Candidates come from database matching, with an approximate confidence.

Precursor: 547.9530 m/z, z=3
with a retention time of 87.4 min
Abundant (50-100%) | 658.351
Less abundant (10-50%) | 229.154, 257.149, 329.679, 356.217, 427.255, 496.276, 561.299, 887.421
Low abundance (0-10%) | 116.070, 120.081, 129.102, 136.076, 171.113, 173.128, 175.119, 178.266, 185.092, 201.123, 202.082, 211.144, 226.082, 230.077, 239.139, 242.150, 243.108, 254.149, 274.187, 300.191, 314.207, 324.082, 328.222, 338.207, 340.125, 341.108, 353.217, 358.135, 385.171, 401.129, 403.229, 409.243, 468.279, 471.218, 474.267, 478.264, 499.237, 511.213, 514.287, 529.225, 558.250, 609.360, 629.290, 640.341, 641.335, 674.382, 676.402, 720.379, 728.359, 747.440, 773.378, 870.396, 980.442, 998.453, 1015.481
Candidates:
#1 [+42.0106]-TLVASIQNDPSAEVR (prob. 80%)
#2 other (prob. 20%)
Assignments: 175.119 [y1], 274.187 [y2], 403.229 [y3], 474.267 [y4], 561.299 [y5], 658.351 [y6], 329.679 [y6^2], 773.378 [y7], 887.421 [y8], 1015.481 [y9], 257.149 [b2], 356.217 [b3], 427.255 [b4], 514.287 [b5], 640.341 [y6-H2O], 870.396 [y8-NH3], 998.453 [y9-NH3], 499.237 [y9-H2O^2], 239.139 [b2-H2O], 338.207 [b3-H2O], 409.243 [b4-H2O], 496.276 [b5-H2O], 609.360 [b6-H2O], 116.070 [a1], 229.154 [a2], 328.222 [a3], 171.113 [internal VA], 173.128 [internal SI-CO], 185.092 [internal PS], 201.123 [internal SI], 202.082 [internal ND-CO], 230.077 [internal ND], 242.150 [internal IQ], 243.108 [internal QN], 358.135 [internal QND], 385.171 [internal PSAE], 471.218 [internal IQND]

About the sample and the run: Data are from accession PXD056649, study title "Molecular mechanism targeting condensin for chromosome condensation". Organism(s): Saccharomyces cerevisiae. Sample details: material: recombinant Sgo1 (350-590) with Ycg1 (6-932, delta 499-555)-Brn1 (384-529); treatment: BS3 crosslinking; extract: gel band, trypsin digest. Protease used: trypsin. Mass spectrometer used: Orbitrap Fusion Lumos.